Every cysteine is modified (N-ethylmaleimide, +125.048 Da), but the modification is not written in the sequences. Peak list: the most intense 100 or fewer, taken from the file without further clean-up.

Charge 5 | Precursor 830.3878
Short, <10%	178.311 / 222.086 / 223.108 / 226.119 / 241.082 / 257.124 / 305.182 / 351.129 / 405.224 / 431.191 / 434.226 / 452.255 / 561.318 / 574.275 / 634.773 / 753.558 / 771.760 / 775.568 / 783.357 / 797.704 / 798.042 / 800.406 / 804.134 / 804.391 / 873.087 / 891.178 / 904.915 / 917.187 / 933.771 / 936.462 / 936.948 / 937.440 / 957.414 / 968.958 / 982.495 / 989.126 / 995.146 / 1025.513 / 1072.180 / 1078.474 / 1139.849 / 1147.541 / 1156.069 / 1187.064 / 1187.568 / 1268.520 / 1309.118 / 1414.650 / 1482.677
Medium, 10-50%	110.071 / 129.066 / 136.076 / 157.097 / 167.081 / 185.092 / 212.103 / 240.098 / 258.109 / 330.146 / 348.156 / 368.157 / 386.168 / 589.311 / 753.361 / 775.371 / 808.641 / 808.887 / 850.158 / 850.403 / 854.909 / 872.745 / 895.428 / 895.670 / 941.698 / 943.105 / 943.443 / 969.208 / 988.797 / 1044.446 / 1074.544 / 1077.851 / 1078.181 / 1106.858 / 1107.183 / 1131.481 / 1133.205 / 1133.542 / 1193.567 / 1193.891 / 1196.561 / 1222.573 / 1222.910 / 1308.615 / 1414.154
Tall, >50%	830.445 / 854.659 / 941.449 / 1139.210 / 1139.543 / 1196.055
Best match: EQQPSYPSPGLHPNPQPNSQRPPFAQHSSSSFSDESAK (99%)
Modified residues: none; Elemental formula: C179H263N53O62; Share of listed intensity explained: 60%; Backbone bonds with an ion: 20 of 37; Residues whose order the peaks leave open: E1-Q2, P9-L11, P13-N14, P15-Q16, N18-R21, P22-Q26, F32-D34, S36-K38
Labelled peaks:
imm H	110.071
imm Y	136.076
internal-PS-CO	157.097
internal-PS-H2O	167.081
internal-PS	185.092
internal-PN	212.103
internal-QP	226.119
b2-H2O	240.098
b2-NH3	241.082
internal-QQ	257.124
b2	258.109
y3	305.182
internal-PSY-H2O	330.146
internal-PSY	348.156
b3-H2O	368.157
b3	386.168
internal-PGLH	405.224
y4	434.226
internal-PSPGLH	589.311
y12 2+	634.773
y35 5+	753.361
y35 5+ iso1	753.558
y7	783.357
y22 3+	797.704
y22 3+ iso1	798.042
y24 3+	872.745
y24 3+ iso1	873.087
y17 2+	904.915
y26 3+	943.105
y26 3+ iso1	943.443
y9	957.414
y27 3+	988.797
y27 3+ iso1	989.126
y10	1044.446
y30 3+	1077.851
y30 3+ iso1	1078.181
y31 3+	1106.858
y31 3+ iso1	1107.183
y11	1131.481
y32 3+	1139.210
y32 3+ iso1	1139.543
y21 2+	1147.541
y22-H2O 2+	1187.064
y22-H2O 2+ iso1	1187.568
y33 3+	1193.567
y33 3+ iso1	1193.891
y22 2+	1196.055
y22 2+ iso1	1196.561
y34 3+	1222.573
y34 3+ iso1	1222.910
y12	1268.520
y24 2+	1308.615
y24 2+ iso1	1309.118
y26 2+	1414.154
y26 2+ iso1	1414.650
y27 2+	1482.677

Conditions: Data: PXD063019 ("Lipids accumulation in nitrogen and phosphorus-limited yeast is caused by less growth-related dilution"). The study's record names Yarrowia lipolytica and Rhodotorula toruloides. Experimental condition: strain: IFO0880; material: cells; method: label-free data-dependent acquisition, Orbitrap Fusion Lumos. Proteolysis: trypsin. Fragmentation technique: HCD.